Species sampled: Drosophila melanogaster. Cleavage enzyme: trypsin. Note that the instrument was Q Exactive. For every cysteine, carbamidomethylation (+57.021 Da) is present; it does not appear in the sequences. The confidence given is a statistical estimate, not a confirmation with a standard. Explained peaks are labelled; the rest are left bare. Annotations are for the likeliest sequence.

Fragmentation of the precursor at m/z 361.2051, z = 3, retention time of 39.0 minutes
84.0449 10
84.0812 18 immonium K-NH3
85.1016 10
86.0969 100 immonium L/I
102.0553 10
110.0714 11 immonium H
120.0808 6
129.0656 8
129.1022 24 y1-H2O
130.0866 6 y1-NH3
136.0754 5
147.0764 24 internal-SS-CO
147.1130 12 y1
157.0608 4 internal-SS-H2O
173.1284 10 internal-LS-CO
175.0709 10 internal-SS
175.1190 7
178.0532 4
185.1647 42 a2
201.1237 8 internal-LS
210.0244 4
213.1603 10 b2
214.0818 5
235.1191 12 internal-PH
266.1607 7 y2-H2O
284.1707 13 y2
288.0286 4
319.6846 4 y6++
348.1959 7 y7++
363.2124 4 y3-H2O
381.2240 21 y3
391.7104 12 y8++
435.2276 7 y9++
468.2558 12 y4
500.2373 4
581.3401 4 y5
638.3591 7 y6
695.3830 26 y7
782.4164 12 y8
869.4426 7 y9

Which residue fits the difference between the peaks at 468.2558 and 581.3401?
For a gap of 113.0843, the match is leucine or isoleucine (L/I), with residue mass 113.0841.

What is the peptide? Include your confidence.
{"VLSSGGLSPHK": 0.99}

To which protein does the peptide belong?
Protein suppressor of forked (su(f), P25991), residues 503 to 513.